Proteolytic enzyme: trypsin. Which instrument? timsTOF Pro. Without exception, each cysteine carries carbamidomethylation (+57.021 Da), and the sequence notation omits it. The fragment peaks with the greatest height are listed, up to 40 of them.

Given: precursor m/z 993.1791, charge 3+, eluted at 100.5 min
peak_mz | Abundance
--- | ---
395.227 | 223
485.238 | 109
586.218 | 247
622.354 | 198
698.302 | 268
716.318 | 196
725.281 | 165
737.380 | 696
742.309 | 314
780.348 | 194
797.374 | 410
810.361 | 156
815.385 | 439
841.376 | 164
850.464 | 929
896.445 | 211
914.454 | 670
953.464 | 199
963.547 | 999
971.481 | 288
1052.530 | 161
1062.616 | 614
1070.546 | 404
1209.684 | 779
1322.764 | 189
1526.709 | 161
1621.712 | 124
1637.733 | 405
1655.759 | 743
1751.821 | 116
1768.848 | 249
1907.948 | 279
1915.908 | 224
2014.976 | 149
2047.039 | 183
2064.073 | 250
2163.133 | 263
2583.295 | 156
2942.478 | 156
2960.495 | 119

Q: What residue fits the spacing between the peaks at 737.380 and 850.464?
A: A residue mass of 113.084, that of leucine or isoleucine (L/I), matches the observed gap of 113.084.

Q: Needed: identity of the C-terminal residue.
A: Lysine [K].

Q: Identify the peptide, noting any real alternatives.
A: QIDAGSGSVVGVNNNNEIFVLIDNIFTK (secure)

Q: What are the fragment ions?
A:
y3 395.227
b5 485.238
y5 622.354
b8-H2O 698.302
b8 716.318
y6 737.380
b9-H2O 797.374
b9 815.385
y7 850.464
b10-H2O 896.445
b10 914.454
b11-H2O 953.464
y8 963.547
b11 971.481
b12-H2O 1052.530
y9 1062.616
b12 1070.546
y10 1209.684
y11 1322.764
b16 1526.709
b17-H2O 1637.733
b17 1655.759
b18-NH3 1751.821
b18 1768.848
b19 1915.908
b20 2014.976
y18-NH3 2047.039
y18 2064.073
y19 2163.133
b25 2583.295

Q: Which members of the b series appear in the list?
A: b5, b8, b9, b10, b11, b12, b16, b17, b18, b19, b20 and b25.

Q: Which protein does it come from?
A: Putative membrane protein (Q78BR1, Carassius auratus), residues 32 to 59.

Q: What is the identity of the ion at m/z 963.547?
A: m/z 963.547 = y8; the last 8 residues (LIDNIFTK), charge 1+.

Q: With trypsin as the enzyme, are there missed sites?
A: Missed cleavages: none.